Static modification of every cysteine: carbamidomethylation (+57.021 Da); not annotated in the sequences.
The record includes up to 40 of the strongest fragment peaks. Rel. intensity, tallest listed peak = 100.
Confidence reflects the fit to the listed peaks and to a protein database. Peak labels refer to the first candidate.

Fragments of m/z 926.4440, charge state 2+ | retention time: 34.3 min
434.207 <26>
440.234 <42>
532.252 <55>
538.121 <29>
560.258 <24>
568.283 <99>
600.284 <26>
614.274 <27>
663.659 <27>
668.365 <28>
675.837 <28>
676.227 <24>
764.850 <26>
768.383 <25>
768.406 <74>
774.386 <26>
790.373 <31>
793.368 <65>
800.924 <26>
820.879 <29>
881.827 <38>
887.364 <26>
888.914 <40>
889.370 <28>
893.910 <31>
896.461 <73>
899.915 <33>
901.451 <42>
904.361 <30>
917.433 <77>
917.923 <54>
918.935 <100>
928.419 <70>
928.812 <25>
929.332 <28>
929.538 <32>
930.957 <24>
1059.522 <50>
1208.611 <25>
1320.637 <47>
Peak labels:
ion	m/z
y3	440.234
b5	532.252
y6	768.406
b7	793.368
y7	896.461
p-H2O^2	917.433
y8	1059.522
y10	1320.637
Sequences that fit:
- STELTNFYQTVQQHR: 90%
Modifications: none | Molecular formula: C80H122N24O27 | Monoisotopic mass: 1850.8911 Da | Explained intensity: 30% | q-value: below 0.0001 | Order not fixed by the main ion series: S1-T5, N6-F7, T10-Q12, Q13-R15

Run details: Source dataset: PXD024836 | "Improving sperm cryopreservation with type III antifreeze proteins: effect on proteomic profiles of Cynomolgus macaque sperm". Enzymatic digestion was performed using trypsin. Mass spectrometer: timsTOF Pro.